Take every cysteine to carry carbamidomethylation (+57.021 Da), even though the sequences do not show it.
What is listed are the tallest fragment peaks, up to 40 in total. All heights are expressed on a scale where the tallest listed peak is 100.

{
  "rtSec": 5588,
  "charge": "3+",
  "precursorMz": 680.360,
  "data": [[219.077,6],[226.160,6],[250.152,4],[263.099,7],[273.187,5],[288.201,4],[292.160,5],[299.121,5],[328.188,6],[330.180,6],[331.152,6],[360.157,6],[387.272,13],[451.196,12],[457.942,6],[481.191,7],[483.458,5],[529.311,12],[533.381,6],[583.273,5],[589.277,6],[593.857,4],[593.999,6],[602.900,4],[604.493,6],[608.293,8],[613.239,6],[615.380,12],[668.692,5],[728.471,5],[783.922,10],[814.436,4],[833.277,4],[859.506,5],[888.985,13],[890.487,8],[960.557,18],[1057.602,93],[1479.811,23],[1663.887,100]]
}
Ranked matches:
1. FDLPSMYKPTMLDLVLR (confidence 99%)
Elemental formula: C94H151N21O25S2
Calculated mass: 2038.0631 Da
Share of listed intensity explained: 69%
Backbone bonds with an ion: 11 of 16
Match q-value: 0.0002
Neutral mass: 2038.058 Da
Order taken from the database: F1-D2, M6-K8, D13-L14, L16-R17
What each peak is: 1663.89: y14+; 1057.60: y9+; 1479.81: y12+; 960.56: y8+; 387.27: y3+; 888.99: y15++; 529.31: y9++; 615.38: y5+; 783.92: y13++; 263.10: b2+; 360.16: MLD internal; 328.19: DLV internal; 728.47: y6+; 859.51: y7+; 288.20: y2+

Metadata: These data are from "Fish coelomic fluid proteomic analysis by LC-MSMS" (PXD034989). Peptides were generated by digestion with trypsin. Spectra were acquired on timsTOF Pro.